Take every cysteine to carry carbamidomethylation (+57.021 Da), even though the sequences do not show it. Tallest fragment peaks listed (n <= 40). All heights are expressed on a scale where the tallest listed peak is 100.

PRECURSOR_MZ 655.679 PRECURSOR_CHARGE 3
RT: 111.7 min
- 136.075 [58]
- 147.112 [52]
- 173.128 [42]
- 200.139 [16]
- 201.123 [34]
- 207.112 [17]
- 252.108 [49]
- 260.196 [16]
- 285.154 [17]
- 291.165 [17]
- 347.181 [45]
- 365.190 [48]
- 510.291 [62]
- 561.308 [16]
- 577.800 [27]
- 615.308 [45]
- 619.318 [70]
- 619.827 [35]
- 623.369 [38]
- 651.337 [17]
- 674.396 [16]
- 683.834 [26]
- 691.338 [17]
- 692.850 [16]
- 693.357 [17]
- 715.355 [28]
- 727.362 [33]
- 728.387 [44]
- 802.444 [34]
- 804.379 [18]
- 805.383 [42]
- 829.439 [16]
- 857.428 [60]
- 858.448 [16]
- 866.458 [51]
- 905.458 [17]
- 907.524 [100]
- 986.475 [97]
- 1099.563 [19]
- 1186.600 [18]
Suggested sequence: VTREELEELSKDLFEK (prob. 99%)
Modifications: none | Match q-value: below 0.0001 | Organism: Mytilus edulis | Precursor neutral mass: 1964.015 Da
Peak labels: y1 147.112; y5 651.337; y7 866.458; y10++ 619.318; b2 201.123; b5 615.308; b6 728.387; b7 857.428; b8 986.475; b9 1099.563; b10 1186.600; b12++ 715.355; a2 173.128; a7 829.439
Probably mixed in: HNLPVLQHGSATESQLGNILSYLK [z=4] - b2 252.108; y2 260.196; b3 365.190; y4 510.291; b6 674.396; y8 907.524

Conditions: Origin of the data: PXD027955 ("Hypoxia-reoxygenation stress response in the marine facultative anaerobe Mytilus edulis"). The sample was taken from Mytilus edulis. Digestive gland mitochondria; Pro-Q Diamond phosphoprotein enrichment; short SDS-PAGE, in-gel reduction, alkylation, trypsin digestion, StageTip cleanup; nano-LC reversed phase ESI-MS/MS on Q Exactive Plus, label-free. Experimental condition: material: digestive gland mitochondria; extract: phosphoprotein enrichment; treatment: normoxic control. The digestion used trypsin.